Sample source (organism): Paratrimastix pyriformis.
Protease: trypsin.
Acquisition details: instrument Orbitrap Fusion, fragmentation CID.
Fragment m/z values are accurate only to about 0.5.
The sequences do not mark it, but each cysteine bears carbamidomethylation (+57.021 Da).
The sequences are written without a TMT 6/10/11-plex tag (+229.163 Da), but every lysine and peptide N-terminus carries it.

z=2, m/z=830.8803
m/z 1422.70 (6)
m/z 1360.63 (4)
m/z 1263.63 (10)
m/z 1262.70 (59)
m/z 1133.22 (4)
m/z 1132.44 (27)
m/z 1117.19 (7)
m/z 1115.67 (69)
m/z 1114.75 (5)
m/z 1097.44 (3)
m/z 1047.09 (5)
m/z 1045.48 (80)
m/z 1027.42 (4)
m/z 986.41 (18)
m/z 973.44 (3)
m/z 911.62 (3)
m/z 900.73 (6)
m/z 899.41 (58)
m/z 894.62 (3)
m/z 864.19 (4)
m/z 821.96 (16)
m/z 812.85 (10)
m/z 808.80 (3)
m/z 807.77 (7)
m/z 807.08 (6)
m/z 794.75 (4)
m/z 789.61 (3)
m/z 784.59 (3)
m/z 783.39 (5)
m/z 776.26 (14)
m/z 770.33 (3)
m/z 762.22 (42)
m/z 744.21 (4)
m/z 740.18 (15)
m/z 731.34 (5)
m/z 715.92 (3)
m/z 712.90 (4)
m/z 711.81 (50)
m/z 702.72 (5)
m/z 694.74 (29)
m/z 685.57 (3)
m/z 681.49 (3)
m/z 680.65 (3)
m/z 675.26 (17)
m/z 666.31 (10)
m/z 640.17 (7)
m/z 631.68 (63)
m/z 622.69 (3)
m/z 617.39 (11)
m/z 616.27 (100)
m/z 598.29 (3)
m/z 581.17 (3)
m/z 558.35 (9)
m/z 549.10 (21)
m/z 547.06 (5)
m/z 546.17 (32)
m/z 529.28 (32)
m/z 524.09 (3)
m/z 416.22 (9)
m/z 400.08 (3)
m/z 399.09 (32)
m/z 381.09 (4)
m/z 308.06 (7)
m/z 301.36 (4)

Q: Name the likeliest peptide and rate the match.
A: ADLSPWSEFCGY
Certainty: very high, 99%
Competing matches: -

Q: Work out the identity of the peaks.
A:
y3-H2O 381.09
y3 399.09
y3 13C 400.08
b2 416.22
b3 529.28
y4 546.17
y4 13C 547.06
b4-H2O 598.29
b4 616.27
b4 13C 617.39
y5 675.26
y6-H2O 744.21
y6 762.22
p-H2O 2+ 821.96
b6 899.41
b7 986.41
y8-H2O 1027.42
y8 1045.48
b8-H2O 1097.44
b8 1115.67
y9 1132.44
b9 1262.70
b9 13C 1263.63
y11 1360.63
b10 1422.70

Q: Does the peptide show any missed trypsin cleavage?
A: It has none.

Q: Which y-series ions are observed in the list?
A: y3, y4, y5, y6, y8, y9 and y11.

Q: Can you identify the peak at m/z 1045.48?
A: Identity of m/z 1045.48: y8 - the last 8 residues (PWSEFCGY), charge 1+.